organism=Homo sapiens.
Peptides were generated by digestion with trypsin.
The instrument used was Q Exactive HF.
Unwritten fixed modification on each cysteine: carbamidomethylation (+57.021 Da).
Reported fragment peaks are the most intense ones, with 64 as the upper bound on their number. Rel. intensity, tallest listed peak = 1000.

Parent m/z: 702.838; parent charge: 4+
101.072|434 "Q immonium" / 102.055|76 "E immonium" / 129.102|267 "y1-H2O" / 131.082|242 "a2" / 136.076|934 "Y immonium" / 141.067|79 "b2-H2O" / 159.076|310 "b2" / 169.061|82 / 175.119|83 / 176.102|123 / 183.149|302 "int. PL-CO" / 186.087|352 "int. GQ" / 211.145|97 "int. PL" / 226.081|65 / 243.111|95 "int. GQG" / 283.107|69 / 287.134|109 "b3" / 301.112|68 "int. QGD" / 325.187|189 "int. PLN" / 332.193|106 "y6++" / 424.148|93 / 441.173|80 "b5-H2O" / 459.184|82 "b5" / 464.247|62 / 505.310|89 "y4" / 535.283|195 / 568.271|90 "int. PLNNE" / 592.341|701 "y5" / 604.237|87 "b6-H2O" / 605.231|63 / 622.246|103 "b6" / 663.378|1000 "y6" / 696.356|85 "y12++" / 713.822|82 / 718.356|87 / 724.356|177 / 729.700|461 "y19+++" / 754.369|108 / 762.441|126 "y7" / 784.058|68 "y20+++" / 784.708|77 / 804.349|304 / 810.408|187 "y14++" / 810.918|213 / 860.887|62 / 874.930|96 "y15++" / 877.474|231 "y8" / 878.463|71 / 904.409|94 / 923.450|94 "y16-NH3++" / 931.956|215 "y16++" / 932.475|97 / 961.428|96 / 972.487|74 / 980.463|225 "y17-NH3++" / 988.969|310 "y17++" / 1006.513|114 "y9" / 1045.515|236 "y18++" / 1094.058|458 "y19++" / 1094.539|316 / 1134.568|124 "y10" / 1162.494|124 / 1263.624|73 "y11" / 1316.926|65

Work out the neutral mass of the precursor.
2807.323 Da, where the mass equals 4 times (m/z − 1.00728).

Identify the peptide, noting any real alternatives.
TGQGDYPLNNELDKEQEDVASTTRK
Probability correct: 99%